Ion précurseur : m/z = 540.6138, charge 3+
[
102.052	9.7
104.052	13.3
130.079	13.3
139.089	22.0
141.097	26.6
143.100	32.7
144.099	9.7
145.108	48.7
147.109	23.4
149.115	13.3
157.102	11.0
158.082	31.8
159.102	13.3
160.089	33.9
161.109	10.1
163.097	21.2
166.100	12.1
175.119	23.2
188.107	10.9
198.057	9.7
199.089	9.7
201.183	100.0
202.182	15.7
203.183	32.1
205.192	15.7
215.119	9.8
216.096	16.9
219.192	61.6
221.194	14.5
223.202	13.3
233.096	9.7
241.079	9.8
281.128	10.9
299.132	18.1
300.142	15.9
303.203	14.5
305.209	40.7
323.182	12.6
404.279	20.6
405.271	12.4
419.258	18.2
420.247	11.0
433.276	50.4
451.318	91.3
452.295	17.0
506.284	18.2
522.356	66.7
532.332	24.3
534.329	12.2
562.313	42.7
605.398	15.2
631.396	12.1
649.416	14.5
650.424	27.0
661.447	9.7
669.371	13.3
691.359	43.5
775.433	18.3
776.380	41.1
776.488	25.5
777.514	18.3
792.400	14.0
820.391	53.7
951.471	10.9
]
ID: (+304.21)-QEEEMM(+15.99)AK(+304.21) [0.60]; else (+304.21)-QEEEM(+15.99)MAK(+304.21) [0.40]
These differ only in where the modification sits.
Protein: Myosin-9 (MYH9, P35579); Protein positions: 843-850; Protein's organism: Homo sapiens; Measured neutral mass: 1618.820 Da
Interpreted peaks (best match):
- y1, 451.318
- y2, 522.356
- b4, 820.391
- b1, 433.276
- b3, 691.359
- b2, 562.313
- a4, 792.400
- imm. M, 104.052
- a1, 405.271

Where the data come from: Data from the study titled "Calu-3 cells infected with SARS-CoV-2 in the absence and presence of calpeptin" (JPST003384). Species sampled: Homo sapiens. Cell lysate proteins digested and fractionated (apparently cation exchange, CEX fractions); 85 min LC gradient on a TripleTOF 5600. Recorded for this sample: strain: Calu-3; material: cells. The peptides come from proteins digested with trypsin. Instrument used: TripleTOF 5600.